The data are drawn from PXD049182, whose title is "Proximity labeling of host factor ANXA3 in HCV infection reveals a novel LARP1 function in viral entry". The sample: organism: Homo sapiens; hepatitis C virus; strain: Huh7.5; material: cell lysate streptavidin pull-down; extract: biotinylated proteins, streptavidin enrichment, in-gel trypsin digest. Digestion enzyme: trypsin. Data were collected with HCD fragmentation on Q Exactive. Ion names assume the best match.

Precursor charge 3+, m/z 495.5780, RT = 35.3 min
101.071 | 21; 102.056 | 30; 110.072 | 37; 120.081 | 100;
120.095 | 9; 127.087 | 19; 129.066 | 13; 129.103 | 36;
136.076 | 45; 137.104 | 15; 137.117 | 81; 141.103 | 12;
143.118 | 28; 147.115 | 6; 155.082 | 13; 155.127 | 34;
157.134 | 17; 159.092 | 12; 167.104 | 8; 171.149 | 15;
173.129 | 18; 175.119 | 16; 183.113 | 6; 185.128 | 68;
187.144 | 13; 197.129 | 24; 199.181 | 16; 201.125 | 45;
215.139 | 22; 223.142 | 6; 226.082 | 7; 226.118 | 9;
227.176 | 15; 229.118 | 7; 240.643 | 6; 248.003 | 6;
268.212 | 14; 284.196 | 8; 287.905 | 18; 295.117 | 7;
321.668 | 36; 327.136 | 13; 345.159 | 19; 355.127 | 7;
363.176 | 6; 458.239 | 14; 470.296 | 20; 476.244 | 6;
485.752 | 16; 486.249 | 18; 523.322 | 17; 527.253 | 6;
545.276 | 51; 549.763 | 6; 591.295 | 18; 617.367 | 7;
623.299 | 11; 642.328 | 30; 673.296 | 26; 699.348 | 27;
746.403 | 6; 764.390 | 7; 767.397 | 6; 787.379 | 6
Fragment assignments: y1 +R(+10.01) = 185.128, y2 +C(+57.02) = 345.159, y3 +I = 458.239, y4 +S = 545.276, y5 +P = 642.328, y5²⁺ = 321.668, y6 +G = 699.348, b5 = 673.296, y9-NH3²⁺ = 527.253, Imm-E = 102.056, Imm-Y = 136.076
Best candidate: K(+8.01)DYEEIGPSIC(+57.02)R(+10.01)
Est. probability: 0.99
Mods: a heavy SILAC label on K1, carbamidomethylation on C11 and a heavy SILAC label on R12
Elemental formula: C50[13C]12H99N11[15N]6O22S
Precursor mass error: +1.7 ppm
Share of listed intensity explained: 28%
Bonds covered: 7 of 11
Protein: Actin-related protein 3 (ACTR3, P61158)
Neutral mass: 1483.712 Da